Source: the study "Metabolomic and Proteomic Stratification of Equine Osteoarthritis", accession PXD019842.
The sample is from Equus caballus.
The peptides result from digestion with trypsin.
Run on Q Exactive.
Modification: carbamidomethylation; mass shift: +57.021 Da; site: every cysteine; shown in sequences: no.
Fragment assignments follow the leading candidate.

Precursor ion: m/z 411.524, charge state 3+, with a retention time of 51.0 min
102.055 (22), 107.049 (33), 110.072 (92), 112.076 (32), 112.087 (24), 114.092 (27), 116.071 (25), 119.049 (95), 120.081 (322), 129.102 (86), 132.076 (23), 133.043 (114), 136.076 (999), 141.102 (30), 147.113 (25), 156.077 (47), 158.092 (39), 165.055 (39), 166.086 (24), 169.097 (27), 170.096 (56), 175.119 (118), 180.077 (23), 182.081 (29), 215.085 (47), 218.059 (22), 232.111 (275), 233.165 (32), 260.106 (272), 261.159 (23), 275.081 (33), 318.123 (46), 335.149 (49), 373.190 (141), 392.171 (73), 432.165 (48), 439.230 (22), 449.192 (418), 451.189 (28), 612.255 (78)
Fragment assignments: y1 (175.119); y2 (335.149); y3 (392.171); y4 (449.192); y5 (612.255); b2 (260.106); b3 (373.190); y1-NH3 (158.092); y2-NH3 (318.123); y4-NH3 (432.165); a1 (133.043); a2 (232.111); internal GC (218.059); internal LF-CO (233.165); internal LF (261.159); internal GGC (275.081); immonium R-NH3 (112.087); immonium F (120.081); immonium Y (136.076)
Suggested sequence: CVLFTYGGCR - very high
Modifications: only the fixed ones | Matched intensity: 79% | Backbone bonds with an ion: 7 of 9 | Measured neutral mass: 1231.550 Da